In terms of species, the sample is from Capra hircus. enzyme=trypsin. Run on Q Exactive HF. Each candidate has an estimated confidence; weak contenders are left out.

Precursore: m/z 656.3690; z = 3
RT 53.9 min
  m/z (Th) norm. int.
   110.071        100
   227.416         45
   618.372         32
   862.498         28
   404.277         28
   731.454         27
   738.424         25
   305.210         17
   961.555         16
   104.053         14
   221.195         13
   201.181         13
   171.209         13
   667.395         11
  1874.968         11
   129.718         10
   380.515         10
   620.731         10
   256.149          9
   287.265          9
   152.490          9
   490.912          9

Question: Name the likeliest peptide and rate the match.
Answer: (+304.21)-VVDLMVHMASK(+304.21)E - 99%

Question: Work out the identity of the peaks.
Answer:
Imm-M 104.053
Imm-H 110.071
tag ion 305.210
b1 404.277
b3 618.372
y3 667.395
b4 731.454
y4 738.424
b5 862.498
b6 961.555

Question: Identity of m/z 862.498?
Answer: m/z 862.498 is b5: the first 5 residues (VVDLM), charge 1+.